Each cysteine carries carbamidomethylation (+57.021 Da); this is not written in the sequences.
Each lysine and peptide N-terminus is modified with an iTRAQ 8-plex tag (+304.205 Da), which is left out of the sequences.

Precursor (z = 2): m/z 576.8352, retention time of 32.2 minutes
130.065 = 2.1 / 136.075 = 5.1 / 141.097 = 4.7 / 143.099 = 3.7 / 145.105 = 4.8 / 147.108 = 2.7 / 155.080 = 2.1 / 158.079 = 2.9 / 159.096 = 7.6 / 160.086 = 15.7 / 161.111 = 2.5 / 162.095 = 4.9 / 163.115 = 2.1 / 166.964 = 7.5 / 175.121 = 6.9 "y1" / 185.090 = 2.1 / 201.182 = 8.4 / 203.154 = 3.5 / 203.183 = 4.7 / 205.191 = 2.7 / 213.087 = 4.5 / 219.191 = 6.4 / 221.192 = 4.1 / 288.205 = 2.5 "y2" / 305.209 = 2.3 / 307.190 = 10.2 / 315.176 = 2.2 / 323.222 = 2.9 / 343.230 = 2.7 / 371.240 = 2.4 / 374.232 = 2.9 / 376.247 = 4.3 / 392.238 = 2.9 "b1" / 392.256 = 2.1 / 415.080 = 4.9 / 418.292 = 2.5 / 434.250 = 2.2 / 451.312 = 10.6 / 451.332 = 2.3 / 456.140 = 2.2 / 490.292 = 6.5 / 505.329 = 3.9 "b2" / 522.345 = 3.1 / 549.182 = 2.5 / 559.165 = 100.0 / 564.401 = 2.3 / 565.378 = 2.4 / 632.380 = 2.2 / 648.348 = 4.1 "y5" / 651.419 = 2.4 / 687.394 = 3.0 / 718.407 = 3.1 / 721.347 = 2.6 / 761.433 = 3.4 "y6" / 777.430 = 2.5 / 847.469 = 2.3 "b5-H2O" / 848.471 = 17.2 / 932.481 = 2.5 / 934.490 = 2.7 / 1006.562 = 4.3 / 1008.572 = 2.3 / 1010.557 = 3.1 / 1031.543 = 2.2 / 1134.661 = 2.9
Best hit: SLWSSLR (90%)
Mods: only the fixed ones
Formula: C45[13C]7H85N14[15N]O14
Calculated mass: 1151.6606 Da
Precursor mass error: -4.1 ppm
Cleavages seen: 4 of 6
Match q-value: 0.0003
Protein: ADP-dependent glucokinase (Adpgk, Q8VDL4)
Protein positions: 34-40
Organism: Mus musculus
Observed mass: 1151.656 Da

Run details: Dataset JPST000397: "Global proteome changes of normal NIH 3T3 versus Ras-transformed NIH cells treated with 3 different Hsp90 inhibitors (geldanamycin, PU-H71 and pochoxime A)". Biological source: Mus musculus. The sample: material: cultured fibroblast cells; time: 24 h treatment; medium: DMEM with 10% fetal bovine serum; mixed in run: normal NIH-3T3 and Ras-transformed NIH-3T3 cells treated with vehicle (DMSO), geldanamycin, PU-H71 or pochoxime A. Protease for the digest: trypsin. The instrument was TripleTOF 5600.